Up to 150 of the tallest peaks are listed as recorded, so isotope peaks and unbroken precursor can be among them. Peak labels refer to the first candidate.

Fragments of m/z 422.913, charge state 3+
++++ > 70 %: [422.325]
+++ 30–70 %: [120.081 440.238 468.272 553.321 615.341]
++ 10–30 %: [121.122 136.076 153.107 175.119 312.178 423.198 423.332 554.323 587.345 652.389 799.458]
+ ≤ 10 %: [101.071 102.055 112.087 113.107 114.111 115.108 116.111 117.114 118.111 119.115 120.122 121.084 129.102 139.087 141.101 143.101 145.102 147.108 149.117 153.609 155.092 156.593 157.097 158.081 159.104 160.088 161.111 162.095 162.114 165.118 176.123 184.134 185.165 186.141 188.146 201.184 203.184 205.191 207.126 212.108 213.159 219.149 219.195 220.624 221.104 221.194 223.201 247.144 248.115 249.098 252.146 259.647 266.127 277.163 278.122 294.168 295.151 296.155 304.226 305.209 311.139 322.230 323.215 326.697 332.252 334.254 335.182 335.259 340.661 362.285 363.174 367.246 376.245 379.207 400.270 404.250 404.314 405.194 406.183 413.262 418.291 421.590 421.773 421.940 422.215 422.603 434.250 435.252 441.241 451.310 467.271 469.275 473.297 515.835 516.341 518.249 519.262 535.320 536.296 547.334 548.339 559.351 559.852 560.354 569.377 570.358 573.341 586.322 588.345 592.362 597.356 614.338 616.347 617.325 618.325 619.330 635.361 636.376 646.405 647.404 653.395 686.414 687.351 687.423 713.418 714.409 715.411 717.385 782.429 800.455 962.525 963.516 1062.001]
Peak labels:
mz,ion
101.071,Imm-Q
112.087,Imm-R-NH3
113.107,reporter ion
114.111,reporter ion
115.108,reporter ion
116.111,reporter ion
117.114,reporter ion
118.111,reporter ion
119.115,reporter ion
120.122,reporter ion
121.122,reporter ion
136.076,Imm-Y
156.593,y2^2
175.119,y1
176.123,y1 isotope
185.165,internal VI-CO
212.108,y3-NH3^2
213.159,internal VI
219.149,internal FV-CO
220.624,y3^2
247.144,internal FV
266.127,internal QH
277.163,y4^2
294.168,y2-H2O
295.151,y2-NH3
296.155,y2-NH3 isotope
312.178,y2
326.697,y5^2
379.207,internal IQH
440.238,y3
441.241,y3 isotope
468.272,b1
469.275,b1 isotope
536.296,y4-NH3
553.321,y4
554.323,y4 isotope
587.345,a2
588.345,a2 isotope
615.341,b2
616.347,b2 isotope
635.361,y5-NH3
652.389,y5
653.395,y5 isotope
686.414,a3
687.423,a3 isotope
714.409,b3
715.411,b3 isotope
782.429,y6-NH3
799.458,y6
800.455,y6 isotope
Candidate sequences:
* (+304.21)-YFVIQHR (confidence 0.99)
Formula: C53[13C]7H91N16[15N]O13
Monoisotopic mass: 1265.7187 Da
Backbone bonds with an ion: 6 of 6
Source protein: coproporphyrinogen oxidase (PTTT1_LOCUS49914, A0A8J9T6A5)
Measured neutral mass: 1265.717 Da
Order taken from the database: none

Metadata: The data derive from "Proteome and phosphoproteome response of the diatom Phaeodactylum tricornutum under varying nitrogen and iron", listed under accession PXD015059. In terms of species, the sample is from Phaeodactylum tricornutum. Recorded for this sample: material: cells. The proteins underwent trypsin digestion. Spectra from LTQ Orbitrap Velos.